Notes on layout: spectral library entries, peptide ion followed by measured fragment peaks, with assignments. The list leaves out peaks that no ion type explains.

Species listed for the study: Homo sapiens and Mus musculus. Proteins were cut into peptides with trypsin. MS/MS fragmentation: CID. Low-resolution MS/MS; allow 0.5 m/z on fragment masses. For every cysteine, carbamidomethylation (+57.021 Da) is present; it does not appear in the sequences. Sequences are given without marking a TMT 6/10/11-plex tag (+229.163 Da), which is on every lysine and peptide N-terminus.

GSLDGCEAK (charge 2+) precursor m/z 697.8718
peak_mz:374.3; relInt:594; annotation:b2,
peak_mz:376.2; relInt:1123; annotation:y1,
peak_mz:447.2; relInt:2744; annotation:y2,
peak_mz:487.3; relInt:960; annotation:b3,
peak_mz:576.3; relInt:544; annotation:y3,
peak_mz:602.2; relInt:10000; annotation:b4,
peak_mz:603.1; relInt:2175; annotation:b4 13C,
peak_mz:689.1; relInt:2917; annotation:p-H2O^2+,
peak_mz:793.3; relInt:9683; annotation:y5,
peak_mz:794.4; relInt:2208; annotation:y5 13C,
peak_mz:908.3; relInt:1338; annotation:y6,
peak_mz:909.4; relInt:678; annotation:y6 13C,
peak_mz:948.2; relInt:2269; annotation:b7,
peak_mz:1019.3; relInt:694; annotation:b8,
peak_mz:1020.3; relInt:568; annotation:b8 13C,
peak_mz:1021.5; relInt:783; annotation:y7
How sure: very strong, 99%

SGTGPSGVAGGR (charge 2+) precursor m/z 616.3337
peak_mz:272.1; relInt:639; annotation:y3-NH3,
peak_mz:317.1; relInt:1075; annotation:b1,
peak_mz:343.1; relInt:895; annotation:y4-NH3,
peak_mz:360.0; relInt:673; annotation:y4,
peak_mz:374.1; relInt:740; annotation:b2,
peak_mz:447.1; relInt:498; annotation:a3,
peak_mz:475.2; relInt:1021; annotation:b3,
peak_mz:532.1; relInt:1425; annotation:b4,
peak_mz:607.4; relInt:10000; annotation:p-H2O^2+,
peak_mz:700.3; relInt:1375; annotation:y8,
peak_mz:701.4; relInt:597; annotation:y8 13C,
peak_mz:716.4; relInt:764; annotation:b6,
peak_mz:757.4; relInt:2039; annotation:y9,
peak_mz:773.3; relInt:1484; annotation:b7,
peak_mz:844.3; relInt:561; annotation:a8,
peak_mz:858.4; relInt:962; annotation:y10,
peak_mz:872.4; relInt:2646; annotation:b8,
peak_mz:873.4; relInt:685; annotation:b8 13C,
peak_mz:943.4; relInt:2039; annotation:b9,
peak_mz:944.5; relInt:576; annotation:b9 13C,
peak_mz:1057.4; relInt:1421; annotation:b11
How sure: very strong, 99%